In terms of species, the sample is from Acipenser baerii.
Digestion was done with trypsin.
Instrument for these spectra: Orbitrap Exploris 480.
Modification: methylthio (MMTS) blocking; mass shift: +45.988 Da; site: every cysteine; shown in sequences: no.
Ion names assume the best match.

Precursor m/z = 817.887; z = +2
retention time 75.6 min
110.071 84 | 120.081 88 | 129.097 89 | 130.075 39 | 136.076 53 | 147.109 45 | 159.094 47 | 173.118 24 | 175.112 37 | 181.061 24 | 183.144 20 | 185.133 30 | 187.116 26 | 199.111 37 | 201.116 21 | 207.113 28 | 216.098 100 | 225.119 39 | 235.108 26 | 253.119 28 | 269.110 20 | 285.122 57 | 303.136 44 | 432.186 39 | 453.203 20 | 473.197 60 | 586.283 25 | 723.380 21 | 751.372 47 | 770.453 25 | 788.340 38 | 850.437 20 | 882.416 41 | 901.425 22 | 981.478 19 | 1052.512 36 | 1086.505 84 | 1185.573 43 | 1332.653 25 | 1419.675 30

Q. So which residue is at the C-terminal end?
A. W, that is, tryptophan.

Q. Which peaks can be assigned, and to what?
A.
110.071 → imm H
120.081 → imm F
159.094 → imm W
207.113 → internal SF-CO
216.098 → b_2
235.108 → internal SF
285.122 → b_3-H2O
432.186 → b_4-H2O
473.197 → y_3
586.283 → y_4
788.340 → y_6
901.425 → y_7
1086.505 → y_9
1185.573 → y_10
1332.653 → y_11
1419.675 → y_12

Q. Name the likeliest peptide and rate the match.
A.
* SQSFVGQISDLHMW: almost certain, 99%